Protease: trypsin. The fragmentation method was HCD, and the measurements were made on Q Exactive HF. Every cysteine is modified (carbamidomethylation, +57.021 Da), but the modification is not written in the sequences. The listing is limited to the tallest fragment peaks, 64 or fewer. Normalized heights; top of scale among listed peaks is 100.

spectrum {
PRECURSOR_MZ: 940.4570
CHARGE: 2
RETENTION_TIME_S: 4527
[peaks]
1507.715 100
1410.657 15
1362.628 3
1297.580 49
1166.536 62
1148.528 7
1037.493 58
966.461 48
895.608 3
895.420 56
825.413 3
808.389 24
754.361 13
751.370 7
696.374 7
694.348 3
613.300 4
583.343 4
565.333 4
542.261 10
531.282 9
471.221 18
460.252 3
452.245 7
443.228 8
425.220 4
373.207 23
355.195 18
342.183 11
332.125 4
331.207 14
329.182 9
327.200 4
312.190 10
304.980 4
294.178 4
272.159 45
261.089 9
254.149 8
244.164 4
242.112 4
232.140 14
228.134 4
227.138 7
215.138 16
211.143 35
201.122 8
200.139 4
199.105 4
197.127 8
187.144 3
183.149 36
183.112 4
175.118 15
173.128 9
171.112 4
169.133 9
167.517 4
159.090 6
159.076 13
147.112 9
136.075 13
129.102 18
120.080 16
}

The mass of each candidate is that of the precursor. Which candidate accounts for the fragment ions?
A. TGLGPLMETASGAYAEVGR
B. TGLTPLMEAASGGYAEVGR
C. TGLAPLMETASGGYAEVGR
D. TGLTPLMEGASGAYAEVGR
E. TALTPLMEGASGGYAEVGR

Answer: B

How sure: firm
Interpreted peaks: immonium Y at 136.075, b2 at 159.076, int(GL) at 171.112, y1 at 175.118, int(PL-CO) at 183.149, int(LT-CO) at 187.144, int(LT-H2O) at 197.127, int(TP) at 199.105, int(PL) at 211.143, int(LT) at 215.138, y2 at 232.140, a3 at 244.164, b3-H2O at 254.149, int(ME) at 261.089, b3 at 272.159, int(LTP-H2O) at 294.178, int(LTP) at 312.190, y3 at 331.207, int(MEA) at 332.125, int(PLM) at 342.183, b4-H2O at 355.195, b4 at 373.207, y4-NH3 at 443.228, b5-H2O at 452.245, y4 at 460.252, y5 at 531.282, int(PLMEA) at 542.261, b6-H2O at 565.333, b6 at 583.343, int(PLMEAA) at 613.300, y6 at 694.348, b7-H2O at 696.374, y7 at 751.370, y15(2+) at 754.361, y8 at 808.389, b8-H2O at 825.413, y9 at 895.420, y10 at 966.461, y11 at 1037.493, y12-H2O at 1148.528, y12 at 1166.536, y13 at 1297.580, y14 at 1410.657, y15 at 1507.715